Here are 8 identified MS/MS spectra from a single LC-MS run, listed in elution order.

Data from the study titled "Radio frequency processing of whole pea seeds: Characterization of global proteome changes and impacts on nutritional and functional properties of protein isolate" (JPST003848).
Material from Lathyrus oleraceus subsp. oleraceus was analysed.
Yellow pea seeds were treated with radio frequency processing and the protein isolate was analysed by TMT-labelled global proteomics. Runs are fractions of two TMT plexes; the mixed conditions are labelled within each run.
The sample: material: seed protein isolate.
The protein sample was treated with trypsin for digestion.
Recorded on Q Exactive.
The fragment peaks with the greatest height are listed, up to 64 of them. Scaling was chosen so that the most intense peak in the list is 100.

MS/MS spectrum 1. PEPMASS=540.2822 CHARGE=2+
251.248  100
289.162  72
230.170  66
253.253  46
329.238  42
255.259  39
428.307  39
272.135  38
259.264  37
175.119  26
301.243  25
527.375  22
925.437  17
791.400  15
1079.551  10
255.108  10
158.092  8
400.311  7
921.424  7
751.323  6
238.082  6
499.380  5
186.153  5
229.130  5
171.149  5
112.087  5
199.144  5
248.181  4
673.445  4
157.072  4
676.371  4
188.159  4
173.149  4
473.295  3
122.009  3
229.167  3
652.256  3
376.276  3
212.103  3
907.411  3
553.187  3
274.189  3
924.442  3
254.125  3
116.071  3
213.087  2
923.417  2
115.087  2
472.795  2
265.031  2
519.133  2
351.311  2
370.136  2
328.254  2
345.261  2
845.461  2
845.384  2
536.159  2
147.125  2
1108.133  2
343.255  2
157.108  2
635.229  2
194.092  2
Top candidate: [+229.1629]-VVVC[+45.9877]DNR, probability 90%
Organism: Pisum sativum
Fragment matches: 112.087 R-NH3 immonium, 157.108 y1-H2O, 158.092 y1-NH3, 171.149 int VV-CO, 175.119 y1, 199.144 int VV, 230.170 cleaved tag, 265.031 int C[+45.9877]D, 272.135 y2-NH3, 289.162 y2, 301.243 a1, 329.238 b1, 400.311 a2, 428.307 b2, 499.380 a3, 527.375 b3, 536.159 y4-NH3, 553.187 y4, 635.229 y5-NH3, 652.256 y5, 676.371 b4, 751.323 y6, 791.400 b5, 1079.551 precursor

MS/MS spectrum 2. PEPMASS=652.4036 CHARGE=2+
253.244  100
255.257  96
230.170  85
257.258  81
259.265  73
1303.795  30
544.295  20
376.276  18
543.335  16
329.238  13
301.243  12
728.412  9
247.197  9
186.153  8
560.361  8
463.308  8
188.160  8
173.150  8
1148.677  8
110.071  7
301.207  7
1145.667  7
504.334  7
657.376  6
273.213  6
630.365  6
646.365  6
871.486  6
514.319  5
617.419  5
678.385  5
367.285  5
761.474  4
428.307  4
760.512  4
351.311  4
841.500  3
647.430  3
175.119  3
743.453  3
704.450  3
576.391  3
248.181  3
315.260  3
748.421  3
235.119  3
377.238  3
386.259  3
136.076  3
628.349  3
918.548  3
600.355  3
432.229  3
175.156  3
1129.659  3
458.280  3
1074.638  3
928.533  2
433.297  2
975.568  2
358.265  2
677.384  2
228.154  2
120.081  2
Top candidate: [TMT6plex]-AQDIALSK[TMT6plex], probability 90%
Monoisotopic mass: 1302.7913 Da
Fragment matches: 230.170 cleaved tag, 273.213 a1, 301.207 b1, 358.265 y1-H2O, 376.276 y1, 463.308 y2, 544.295 b3, 576.391 y3, 647.430 y4, 657.376 b4, 728.412 b5, 760.512 y5, 841.500 b6, 928.533 b7, 1303.795 precursor

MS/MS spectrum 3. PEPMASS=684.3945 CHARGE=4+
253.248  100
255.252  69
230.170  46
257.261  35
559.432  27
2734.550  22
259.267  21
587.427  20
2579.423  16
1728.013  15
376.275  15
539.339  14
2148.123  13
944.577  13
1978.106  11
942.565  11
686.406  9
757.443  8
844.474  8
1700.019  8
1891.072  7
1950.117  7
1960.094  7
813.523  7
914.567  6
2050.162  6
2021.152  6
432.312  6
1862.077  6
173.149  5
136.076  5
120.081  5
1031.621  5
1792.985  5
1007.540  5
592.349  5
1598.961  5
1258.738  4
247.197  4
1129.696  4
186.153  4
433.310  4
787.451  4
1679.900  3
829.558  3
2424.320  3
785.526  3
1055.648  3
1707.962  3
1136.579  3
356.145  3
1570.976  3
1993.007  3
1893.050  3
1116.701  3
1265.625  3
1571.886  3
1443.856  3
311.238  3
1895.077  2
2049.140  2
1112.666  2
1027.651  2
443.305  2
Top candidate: [TMT6plex]-K[TMT6plex]PEEIGK[TMT6plex]EEYSAFYK[TMT6plex], probability 99%
Monoisotopic mass: 2733.5401 Da | Organism: Pisum sativum
Fragment matches: 120.081 F immonium, 136.076 Y immonium, 230.170 cleaved tag, 356.145 int PEE, 376.275 y1, 539.339 y2, 559.432 a1, 587.427 b1, 686.406 y3, 757.443 y4, 785.526 a3, 813.523 b3, 844.474 y5, 914.567 a4, 942.565 b4, 1007.540 y6, 1027.651 a5, 1055.648 b5, 1112.666 b6, 1136.579 y7, 1265.625 y8, 1570.976 a8, 1598.961 b8, 1679.900 y10, 1700.019 a9, 1728.013 b9, 1792.985 y11, 1891.072 b10, 1950.117 a11, 1960.094 b11-H2O, 1978.106 b11, 2021.152 a12, 2049.140 b12, 2148.123 y14, 2734.550 precursor

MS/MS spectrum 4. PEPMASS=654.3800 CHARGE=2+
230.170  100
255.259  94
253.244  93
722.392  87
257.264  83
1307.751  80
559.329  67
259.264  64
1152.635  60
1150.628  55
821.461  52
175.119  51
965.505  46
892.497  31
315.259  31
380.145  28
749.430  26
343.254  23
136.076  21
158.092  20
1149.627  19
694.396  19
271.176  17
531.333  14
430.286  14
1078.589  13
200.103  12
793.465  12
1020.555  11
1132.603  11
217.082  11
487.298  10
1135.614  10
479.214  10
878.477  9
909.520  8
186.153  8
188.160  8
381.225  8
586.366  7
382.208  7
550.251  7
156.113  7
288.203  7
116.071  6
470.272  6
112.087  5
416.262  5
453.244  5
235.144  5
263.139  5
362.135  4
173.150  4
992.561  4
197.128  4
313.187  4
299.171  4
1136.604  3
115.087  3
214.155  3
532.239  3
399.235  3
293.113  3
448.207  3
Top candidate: [TMT6plex]-ISEYVAQLR, probability 99%
Monoisotopic mass: 1306.7448 Da
Fragment matches: 112.087 R-NH3 immonium, 136.076 Y immonium, 158.092 y1-NH3, 175.119 y1, 230.170 cleaved tag, 271.176 y2-NH3, 288.203 y2, 299.171 int VAQ, 313.187 int AQL, 315.259 a1, 343.254 b1, 362.135 int SEY-H2O, 380.145 int SEY, 399.235 y3-NH3, 416.262 y3, 430.286 b2, 470.272 y4-NH3, 479.214 int SEYV, 487.298 y4, 531.333 a3, 559.329 b3, 586.366 y5, 694.396 a4, 722.392 b4, 749.430 y6, 793.465 a5, 821.461 b5, 878.477 y7, 892.497 b6, 965.505 y8, 992.561 a7, 1020.555 b7, 1307.751 precursor

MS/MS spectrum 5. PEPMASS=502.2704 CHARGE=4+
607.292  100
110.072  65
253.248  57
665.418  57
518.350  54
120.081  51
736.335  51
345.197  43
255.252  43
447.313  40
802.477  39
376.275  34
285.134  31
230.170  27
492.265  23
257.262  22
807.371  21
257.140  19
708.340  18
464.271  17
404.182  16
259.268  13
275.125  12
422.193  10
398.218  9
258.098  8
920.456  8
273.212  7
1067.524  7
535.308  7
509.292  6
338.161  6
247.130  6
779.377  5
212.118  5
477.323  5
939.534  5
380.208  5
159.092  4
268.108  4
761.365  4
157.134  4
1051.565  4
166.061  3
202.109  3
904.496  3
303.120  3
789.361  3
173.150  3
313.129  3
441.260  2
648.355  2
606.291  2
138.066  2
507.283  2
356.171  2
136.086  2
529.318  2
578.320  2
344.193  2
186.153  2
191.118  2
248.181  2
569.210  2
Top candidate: [TMT6plex]-DFDEALFHHFAAK[TMT6plex], probability 99%
Monoisotopic mass: 2005.0463 Da | Organism: Pisum sativum
Fragment matches: 110.072 H immonium, 120.081 F immonium, 230.170 cleaved tag, 247.130 int HH-CO, 257.140 int FH-CO, 275.125 int HH, 285.134 int FH, 345.197 b1, 356.171 int HFA, 376.275 y1, 398.218 int LFH, 422.193 int FHH, 447.313 y2, 464.271 a2, 492.265 b2, 518.350 y3, 607.292 b3, 665.418 y4, 708.340 a4, 736.335 b4, 779.377 a5, 789.361 b5-H2O, 802.477 y5, 807.371 b5, 920.456 b6, 939.534 y6, 1067.524 b7

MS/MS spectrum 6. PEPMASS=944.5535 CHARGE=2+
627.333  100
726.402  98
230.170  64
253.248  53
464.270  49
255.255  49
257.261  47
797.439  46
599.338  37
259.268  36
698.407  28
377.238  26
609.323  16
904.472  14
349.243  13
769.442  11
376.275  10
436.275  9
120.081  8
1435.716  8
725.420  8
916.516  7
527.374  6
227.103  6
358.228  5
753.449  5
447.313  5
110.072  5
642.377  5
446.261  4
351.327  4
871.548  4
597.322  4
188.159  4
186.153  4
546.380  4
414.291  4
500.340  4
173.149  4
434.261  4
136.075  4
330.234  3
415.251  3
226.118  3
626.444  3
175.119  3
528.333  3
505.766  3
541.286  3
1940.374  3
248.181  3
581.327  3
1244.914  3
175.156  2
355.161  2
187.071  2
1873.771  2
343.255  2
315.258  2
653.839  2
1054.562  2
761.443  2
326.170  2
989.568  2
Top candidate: [TMT6plex]-QGLNFDLPEVVAK[TMT6plex], probability 90%
Monoisotopic mass: 1887.0871 Da | Organism: Pisum sativum
Fragment matches: 120.081 F immonium, 230.170 cleaved tag, 330.234 a1, 358.228 b1, 376.275 y1, 415.251 b2, 436.275 y6++, 447.313 y2, 500.340 a3, 528.333 b3, 546.380 y3, 642.377 b4, 871.548 y6, 904.472 b6

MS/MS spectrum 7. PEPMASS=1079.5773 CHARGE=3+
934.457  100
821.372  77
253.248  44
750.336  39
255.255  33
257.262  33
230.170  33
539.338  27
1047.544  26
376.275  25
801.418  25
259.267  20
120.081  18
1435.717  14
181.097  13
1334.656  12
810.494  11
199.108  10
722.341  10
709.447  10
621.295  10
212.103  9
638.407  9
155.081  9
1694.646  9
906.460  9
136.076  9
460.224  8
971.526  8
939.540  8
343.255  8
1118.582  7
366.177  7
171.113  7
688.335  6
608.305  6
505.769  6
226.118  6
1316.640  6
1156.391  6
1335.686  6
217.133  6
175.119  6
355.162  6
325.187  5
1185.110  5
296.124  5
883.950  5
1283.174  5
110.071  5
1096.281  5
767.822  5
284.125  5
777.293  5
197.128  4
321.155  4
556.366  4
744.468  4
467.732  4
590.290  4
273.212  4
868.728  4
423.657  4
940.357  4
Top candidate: [+229.1629]-LC[+45.9877]EEALIATDPTISSPGPNLETAVYK[+229.1629], probability 90%
Organism: Pisum sativum
Fragment matches: 136.076 Y immonium, 155.081 int PG, 171.113 int AV, 181.097 int PT-H2O, 199.108 int PT, 212.103 int PN, 230.170 cleaved tag, 325.187 int PNL, 343.255 b1, 366.177 int PGPN, 376.275 y1, 539.338 y2, 608.305 int PGPNLE, 621.295 b3, 638.407 y3, 709.447 y4, 722.341 a4, 750.336 b4, 810.494 y5, 821.372 b5, 906.460 a6, 934.457 b6, 939.540 y6, 1047.544 b7, 1118.582 b8, 1316.640 b10-H2O, 1334.656 b10

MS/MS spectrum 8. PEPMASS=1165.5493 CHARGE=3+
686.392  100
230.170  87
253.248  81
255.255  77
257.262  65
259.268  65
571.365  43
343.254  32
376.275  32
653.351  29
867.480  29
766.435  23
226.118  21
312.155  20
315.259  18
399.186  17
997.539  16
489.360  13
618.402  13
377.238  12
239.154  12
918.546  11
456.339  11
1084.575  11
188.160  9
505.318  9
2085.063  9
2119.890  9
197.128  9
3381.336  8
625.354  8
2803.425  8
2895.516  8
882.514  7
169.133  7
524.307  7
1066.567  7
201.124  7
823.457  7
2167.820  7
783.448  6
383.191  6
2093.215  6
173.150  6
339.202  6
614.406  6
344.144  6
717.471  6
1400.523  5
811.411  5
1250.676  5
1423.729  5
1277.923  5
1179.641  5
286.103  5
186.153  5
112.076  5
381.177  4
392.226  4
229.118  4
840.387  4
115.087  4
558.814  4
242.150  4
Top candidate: [+229.1629]-LLDDPVDSIIFGC[+45.9877]SSC[+45.9877]AEEEERLM[+15.9949]EK[+229.1629], probability 90%
Organism: Pisum sativum
Fragment matches: 230.170 cleaved tag, 312.155 int DPV, 315.259 a1, 343.254 b1, 344.144 int LDD, 376.275 y1, 399.186 int PVDS, 456.339 b2, 505.318 y2, 571.365 b3, 625.354 int PVDSII, 686.392 b4, 783.448 b5, 882.514 b6, 997.539 b7, 1066.567 b8-H2O, 1084.575 b8